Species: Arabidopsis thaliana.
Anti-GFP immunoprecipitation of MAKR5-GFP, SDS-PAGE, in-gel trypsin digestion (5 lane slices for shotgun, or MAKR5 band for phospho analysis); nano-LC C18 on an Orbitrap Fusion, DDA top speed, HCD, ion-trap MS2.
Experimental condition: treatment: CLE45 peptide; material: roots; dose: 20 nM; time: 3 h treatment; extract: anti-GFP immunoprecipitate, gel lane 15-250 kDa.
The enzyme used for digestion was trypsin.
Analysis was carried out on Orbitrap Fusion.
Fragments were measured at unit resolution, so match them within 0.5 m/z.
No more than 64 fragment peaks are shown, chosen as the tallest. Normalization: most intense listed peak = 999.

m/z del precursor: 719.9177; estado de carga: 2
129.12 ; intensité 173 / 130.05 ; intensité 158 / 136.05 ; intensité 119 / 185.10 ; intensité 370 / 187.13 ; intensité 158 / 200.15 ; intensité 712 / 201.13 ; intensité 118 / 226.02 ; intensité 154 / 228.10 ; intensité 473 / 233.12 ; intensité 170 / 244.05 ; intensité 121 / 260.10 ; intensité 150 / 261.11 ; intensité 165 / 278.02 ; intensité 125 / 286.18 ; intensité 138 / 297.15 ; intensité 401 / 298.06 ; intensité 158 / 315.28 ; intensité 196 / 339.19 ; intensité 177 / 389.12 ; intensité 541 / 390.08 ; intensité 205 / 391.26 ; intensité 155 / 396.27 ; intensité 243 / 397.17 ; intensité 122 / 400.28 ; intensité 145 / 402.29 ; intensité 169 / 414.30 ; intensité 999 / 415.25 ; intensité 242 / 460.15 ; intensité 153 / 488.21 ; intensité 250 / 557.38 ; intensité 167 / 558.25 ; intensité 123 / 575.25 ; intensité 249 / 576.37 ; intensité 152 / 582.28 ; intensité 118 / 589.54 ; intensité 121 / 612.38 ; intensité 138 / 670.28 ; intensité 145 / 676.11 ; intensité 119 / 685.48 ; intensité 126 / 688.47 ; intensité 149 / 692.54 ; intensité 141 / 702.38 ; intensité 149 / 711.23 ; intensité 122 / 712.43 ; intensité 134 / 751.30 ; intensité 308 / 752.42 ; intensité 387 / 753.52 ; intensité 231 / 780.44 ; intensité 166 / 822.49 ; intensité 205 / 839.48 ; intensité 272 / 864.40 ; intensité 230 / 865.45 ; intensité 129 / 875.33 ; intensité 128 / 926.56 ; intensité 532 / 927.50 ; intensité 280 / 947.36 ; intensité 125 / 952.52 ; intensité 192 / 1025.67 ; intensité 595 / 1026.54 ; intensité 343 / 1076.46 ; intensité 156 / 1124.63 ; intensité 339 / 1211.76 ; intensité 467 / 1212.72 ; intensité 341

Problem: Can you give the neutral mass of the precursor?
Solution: From (m/z − 1.00728) × 2 we get 1437.821 Da.

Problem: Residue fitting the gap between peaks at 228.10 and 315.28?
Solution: gap=87.18; residue=serine (S); residue mass=87.03

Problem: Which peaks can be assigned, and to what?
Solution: 260.10 y2 +LK, 752.42 y7, 839.48 y8 +S, 926.56 y9 +S, 1025.67 y10 +V, 1124.63 y11 +V, 1211.76 y12 +S, 228.10 b2 +NI, 315.28 b3 +S, 129.12 y1-H2O, 822.49 y8-NH3, 297.15 b3-H2O, 582.28 b6-H2O, 670.28 b7-NH3, 200.15 a2, 396.27 b4-H2O or y4-H2O, 414.30 y4 or b4, 711.23 parent-H2O^2, 753.52 y7+i, 927.50 y9+i, 1026.54 y10+i, 1212.72 y12+i

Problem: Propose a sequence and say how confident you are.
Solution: NISVVSSPQIPGLK, very high

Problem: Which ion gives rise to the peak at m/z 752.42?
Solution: That's y7 at m/z 752.42, in other words the last 7 residues (PQIPGLK), charge 1+.